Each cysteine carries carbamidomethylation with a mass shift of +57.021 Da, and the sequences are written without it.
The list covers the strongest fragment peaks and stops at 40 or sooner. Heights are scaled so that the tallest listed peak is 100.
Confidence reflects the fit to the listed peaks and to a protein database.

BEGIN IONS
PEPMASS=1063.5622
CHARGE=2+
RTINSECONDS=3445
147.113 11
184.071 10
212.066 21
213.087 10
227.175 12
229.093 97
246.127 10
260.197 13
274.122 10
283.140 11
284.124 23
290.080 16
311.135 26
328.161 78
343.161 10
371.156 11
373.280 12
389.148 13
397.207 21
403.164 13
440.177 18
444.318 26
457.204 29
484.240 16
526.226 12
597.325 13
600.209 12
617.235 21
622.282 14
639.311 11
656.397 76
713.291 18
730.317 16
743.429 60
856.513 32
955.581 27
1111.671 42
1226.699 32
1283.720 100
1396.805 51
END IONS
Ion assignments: [(147.11, "y1"), (260.20, "y2"), (373.28, "y3"), (444.32, "y4"), (656.40, "y6"), (743.43, "y7"), (856.51, "y8"), (955.58, "y9"), (1111.67, "y11"), (1226.70, "y12"), (1283.72, "y13"), (1396.81, "y14"), (229.09, "b2"), (328.16, "b3"), (457.20, "b4"), (617.24, "b5"), (730.32, "b6"), (212.07, "b2-NH3"), (311.14, "b3-NH3"), (440.18, "b4-NH3"), (600.21, "b5-NH3"), (713.29, "b6-NH3"), (213.09, "PD internal"), (227.18, "II internal"), (246.13, "CI-CO internal"), (274.12, "CI internal"), (284.12, "PDA internal"), (290.08, "EC internal"), (343.16, "NVE internal"), (371.16, "SPDA internal"), (389.15, "VEC internal"), (397.21, "PDAL internal"), (403.16, "ECI internal")]
Shortlist:
#1 NNVECIIGN[Deamidated]GVVLSPDALLK (confident)
Modified residues: deamidation on N9 | Elemental formula: C92H156N24O31S | Share of listed intensity explained: 92% | Bonds covered: 16 of 19 | Species: Aliivibrio salmonicida

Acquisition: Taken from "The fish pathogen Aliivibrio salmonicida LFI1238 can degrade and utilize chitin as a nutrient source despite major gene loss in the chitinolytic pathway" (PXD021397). The origin of the sample is Aliivibrio salmonicida LFI1238. Sample conditions: strain: LFI1238; medium: minimal medium with 1% beta-chitin as sole carbon source; time: mid-exponential phase. The protease here was trypsin. Instrument used: Q Exactive. Fragmentation used: HCD.